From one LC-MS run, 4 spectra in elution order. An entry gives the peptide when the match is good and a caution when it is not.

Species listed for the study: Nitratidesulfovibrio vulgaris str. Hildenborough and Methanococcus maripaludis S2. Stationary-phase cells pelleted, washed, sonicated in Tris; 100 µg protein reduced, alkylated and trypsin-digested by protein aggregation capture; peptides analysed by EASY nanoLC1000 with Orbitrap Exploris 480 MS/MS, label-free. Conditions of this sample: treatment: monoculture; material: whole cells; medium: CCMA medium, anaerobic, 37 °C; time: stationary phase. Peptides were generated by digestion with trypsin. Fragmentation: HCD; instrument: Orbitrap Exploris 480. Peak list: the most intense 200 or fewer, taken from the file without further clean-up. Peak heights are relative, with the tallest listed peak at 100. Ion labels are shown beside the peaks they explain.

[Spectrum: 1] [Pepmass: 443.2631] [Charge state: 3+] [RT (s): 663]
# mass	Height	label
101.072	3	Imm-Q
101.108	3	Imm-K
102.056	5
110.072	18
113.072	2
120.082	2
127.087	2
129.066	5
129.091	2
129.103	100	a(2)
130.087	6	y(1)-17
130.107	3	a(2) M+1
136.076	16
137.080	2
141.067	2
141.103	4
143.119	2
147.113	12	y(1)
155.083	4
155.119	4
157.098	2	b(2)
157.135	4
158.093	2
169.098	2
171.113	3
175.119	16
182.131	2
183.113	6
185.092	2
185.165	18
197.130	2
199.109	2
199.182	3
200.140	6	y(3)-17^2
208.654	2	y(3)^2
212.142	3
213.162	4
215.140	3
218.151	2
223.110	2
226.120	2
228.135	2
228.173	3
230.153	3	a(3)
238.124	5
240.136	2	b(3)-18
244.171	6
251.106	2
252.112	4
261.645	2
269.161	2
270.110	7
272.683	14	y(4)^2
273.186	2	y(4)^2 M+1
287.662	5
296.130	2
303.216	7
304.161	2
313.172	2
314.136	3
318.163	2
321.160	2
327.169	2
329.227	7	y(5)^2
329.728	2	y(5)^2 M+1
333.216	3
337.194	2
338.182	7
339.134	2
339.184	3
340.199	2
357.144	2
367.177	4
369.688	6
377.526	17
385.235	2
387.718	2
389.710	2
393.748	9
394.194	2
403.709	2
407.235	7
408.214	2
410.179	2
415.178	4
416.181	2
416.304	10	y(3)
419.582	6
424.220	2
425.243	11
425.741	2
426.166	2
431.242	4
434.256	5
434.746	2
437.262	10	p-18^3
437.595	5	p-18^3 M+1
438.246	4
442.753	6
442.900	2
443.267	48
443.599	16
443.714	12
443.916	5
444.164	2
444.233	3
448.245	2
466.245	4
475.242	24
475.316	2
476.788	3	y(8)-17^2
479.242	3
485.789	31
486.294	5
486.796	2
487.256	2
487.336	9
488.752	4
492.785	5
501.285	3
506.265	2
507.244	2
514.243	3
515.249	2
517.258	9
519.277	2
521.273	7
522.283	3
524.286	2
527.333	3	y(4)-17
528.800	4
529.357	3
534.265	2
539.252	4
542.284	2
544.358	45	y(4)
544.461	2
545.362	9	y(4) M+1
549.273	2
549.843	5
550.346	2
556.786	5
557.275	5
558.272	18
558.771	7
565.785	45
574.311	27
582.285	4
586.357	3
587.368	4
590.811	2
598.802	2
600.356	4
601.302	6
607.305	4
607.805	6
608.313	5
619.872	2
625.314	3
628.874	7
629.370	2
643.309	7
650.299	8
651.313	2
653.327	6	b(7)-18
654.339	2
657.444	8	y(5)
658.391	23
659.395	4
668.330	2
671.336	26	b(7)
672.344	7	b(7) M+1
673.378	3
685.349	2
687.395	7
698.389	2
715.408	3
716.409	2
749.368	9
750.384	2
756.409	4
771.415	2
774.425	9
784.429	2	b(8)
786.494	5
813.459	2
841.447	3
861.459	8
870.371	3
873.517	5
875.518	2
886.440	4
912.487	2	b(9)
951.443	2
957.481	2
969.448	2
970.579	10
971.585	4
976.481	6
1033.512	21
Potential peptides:
1) VGTTSPQIQRLK 35%

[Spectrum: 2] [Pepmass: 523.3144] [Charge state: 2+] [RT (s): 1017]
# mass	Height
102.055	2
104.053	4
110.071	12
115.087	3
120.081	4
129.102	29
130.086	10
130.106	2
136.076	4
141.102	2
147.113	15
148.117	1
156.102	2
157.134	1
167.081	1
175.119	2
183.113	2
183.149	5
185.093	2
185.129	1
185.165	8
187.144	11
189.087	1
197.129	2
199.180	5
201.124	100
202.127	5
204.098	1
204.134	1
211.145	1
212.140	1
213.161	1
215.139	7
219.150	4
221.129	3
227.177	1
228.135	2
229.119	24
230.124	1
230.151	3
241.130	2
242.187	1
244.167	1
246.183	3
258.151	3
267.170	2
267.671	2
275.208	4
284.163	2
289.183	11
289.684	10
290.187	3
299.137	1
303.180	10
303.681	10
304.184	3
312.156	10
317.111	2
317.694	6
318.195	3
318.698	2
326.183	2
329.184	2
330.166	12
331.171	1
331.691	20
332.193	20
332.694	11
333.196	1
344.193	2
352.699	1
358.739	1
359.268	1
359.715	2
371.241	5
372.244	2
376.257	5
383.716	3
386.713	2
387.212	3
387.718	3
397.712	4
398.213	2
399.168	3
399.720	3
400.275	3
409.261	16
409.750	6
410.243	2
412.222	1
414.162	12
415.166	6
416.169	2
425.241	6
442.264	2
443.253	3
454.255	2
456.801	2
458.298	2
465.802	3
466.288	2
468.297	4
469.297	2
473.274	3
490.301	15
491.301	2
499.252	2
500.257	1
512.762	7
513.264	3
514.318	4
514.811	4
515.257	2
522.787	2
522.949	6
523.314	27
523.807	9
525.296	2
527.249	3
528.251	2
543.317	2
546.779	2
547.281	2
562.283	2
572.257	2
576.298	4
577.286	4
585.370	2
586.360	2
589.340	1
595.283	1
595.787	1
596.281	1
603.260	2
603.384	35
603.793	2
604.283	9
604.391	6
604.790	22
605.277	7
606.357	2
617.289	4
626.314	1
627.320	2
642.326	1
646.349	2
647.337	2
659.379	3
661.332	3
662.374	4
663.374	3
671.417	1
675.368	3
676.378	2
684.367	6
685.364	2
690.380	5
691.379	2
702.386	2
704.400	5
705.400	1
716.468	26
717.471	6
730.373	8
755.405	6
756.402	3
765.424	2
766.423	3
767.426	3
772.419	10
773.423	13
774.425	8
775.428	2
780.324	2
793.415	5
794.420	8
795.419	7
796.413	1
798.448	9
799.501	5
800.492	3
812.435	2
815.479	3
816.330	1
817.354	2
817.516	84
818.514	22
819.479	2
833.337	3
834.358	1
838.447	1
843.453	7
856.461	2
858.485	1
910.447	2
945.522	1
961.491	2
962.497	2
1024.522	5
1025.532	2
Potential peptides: no peptide assigned
A peptide near this m/z would explain some peaks: TRLPHGMPSNDLVK, 3+, precursor 522.28. Ions: y(1) at 147.113, y(2) at 246.183, y(3) at 359.268, b(3) at 371.241, b(6) at 662.374, y(6) at 675.368, y(7) at 772.419, b(7) at 793.415

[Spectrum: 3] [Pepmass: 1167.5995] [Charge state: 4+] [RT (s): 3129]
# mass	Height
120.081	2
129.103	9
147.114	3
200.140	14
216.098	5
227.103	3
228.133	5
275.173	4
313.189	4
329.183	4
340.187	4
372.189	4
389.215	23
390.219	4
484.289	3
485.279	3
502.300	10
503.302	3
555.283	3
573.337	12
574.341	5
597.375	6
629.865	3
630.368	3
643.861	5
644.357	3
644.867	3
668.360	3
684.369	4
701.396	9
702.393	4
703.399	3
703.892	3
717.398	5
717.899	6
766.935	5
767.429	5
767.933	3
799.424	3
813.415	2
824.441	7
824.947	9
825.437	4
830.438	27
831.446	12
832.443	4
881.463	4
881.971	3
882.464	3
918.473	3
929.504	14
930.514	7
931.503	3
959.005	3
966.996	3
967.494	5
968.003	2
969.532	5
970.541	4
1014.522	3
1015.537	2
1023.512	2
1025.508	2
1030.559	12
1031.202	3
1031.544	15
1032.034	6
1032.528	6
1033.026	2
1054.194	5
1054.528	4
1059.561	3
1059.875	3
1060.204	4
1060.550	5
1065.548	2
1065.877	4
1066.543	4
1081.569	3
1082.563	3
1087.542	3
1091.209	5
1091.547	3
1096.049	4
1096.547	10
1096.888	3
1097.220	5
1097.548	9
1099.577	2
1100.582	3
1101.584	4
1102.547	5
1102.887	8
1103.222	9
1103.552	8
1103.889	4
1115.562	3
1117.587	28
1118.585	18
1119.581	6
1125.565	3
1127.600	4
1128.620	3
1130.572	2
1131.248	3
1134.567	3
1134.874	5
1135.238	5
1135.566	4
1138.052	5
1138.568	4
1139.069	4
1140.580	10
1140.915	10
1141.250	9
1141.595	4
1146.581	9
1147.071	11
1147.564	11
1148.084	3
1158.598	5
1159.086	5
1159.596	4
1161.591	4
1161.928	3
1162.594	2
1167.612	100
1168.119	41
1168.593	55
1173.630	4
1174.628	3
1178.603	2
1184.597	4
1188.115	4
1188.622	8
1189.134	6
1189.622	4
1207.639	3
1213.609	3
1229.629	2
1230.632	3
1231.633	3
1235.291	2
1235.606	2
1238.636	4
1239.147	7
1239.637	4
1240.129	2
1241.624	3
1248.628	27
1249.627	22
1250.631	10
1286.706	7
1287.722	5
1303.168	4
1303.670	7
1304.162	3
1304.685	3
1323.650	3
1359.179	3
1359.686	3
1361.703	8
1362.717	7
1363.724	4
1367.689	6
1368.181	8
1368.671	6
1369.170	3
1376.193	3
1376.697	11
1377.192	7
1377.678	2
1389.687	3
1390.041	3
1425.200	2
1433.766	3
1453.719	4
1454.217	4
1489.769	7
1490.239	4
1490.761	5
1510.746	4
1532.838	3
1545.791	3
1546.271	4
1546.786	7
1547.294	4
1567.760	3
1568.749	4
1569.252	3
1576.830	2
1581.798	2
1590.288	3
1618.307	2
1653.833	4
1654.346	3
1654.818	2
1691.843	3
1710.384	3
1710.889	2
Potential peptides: no reliable match

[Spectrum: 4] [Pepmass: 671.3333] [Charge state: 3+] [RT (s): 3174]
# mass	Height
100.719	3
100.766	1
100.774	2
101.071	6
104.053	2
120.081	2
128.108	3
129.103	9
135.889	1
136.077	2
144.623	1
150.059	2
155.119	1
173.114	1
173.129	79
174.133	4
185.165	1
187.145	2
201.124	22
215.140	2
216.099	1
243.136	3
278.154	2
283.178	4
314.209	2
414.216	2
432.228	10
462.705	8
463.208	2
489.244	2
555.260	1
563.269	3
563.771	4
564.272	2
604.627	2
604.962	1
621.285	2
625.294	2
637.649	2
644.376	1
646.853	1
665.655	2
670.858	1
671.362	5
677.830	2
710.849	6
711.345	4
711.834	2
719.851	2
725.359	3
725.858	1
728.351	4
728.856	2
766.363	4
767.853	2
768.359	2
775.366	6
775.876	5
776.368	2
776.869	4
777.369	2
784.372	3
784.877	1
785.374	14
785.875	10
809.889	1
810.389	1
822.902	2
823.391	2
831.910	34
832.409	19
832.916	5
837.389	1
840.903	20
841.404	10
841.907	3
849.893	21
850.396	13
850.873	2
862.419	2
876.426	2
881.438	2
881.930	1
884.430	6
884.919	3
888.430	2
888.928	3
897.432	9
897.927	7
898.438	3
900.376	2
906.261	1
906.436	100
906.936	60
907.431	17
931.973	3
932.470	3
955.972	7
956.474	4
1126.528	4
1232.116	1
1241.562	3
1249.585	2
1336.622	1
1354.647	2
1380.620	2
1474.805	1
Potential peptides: unidentified